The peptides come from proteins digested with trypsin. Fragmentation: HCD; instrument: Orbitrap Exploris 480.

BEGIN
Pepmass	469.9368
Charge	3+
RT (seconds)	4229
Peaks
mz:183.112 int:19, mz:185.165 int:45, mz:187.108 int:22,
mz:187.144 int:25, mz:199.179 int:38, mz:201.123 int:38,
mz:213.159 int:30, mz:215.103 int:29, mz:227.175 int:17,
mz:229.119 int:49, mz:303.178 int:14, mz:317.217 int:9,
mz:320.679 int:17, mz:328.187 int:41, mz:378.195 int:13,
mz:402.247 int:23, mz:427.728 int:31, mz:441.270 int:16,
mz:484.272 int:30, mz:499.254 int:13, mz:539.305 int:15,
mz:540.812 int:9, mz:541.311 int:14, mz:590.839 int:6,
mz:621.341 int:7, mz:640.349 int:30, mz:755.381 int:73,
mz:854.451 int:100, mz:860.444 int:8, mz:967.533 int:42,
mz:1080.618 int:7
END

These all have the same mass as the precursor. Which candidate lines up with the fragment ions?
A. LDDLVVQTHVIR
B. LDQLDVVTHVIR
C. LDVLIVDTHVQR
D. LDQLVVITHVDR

LDVLIVDTHVQR, listed as C. b and y ions matched in the spectrum: 1 for A, 1 for B, 16 for C and 1 for D.

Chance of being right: 99%
What each peak is: 185.165 = internal VL-CO, 187.108 = internal DV-CO, 199.179 = internal LI-CO, 201.123 = a2, 213.159 = internal VL, 215.103 = internal DV, 227.175 = internal LI, 229.119 = b2, 303.178 = y2, 320.679 = y5++, 328.187 = b3, 378.195 = y6++, 402.247 = y3, 427.728 = y7++, 441.270 = b4, 484.272 = y8++, 539.305 = y4, 540.812 = y9++, 640.349 = y5, 755.381 = y6, 854.451 = y7, 967.533 = y8, 1080.618 = y9